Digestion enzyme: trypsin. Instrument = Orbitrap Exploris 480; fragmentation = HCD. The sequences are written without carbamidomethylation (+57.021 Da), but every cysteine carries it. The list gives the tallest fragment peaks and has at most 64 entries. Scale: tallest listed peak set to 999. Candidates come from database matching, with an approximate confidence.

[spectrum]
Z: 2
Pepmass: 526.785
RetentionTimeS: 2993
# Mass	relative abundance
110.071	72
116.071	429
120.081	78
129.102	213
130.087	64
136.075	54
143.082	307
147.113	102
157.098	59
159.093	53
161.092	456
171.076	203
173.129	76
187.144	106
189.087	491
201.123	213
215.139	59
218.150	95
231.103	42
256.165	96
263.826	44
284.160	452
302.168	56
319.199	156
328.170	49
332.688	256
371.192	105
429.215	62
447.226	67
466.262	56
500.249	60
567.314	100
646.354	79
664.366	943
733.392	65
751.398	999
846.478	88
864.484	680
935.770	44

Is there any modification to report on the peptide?
No, nothing to report.

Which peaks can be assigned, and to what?
- immonium F, 120.081
- y1-H2O, 129.102
- y1-NH3, 130.087
- y1, 147.113
- a2, 161.092
- b2-H2O, 171.076
- int(TL-CO), 187.144
- b2, 189.087
- y2-NH3, 201.123
- int(TL), 215.139
- y2, 218.150
- y5++, 284.160
- b3, 302.168
- y3, 319.199
- y6++, 332.688
- b4-H2O, 371.192
- int(PTFT), 447.226
- y4, 466.262
- y5, 567.314
- y6-H2O, 646.354
- y6, 664.366
- y7-H2O, 733.392
- y7, 751.398
- y8-H2O, 846.478
- y8, 864.484

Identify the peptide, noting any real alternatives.
STLSPTFTAK (confident, 99%)

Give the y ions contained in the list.
y1, y2, y3, y4, y5, y6, y7 and y8.

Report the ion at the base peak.
Assignment for m/z 751.398: y7, i.e. the last 7 residues (SPTFTAK), charge 1+.

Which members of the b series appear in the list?
b2 and b3.

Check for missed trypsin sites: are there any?
None present.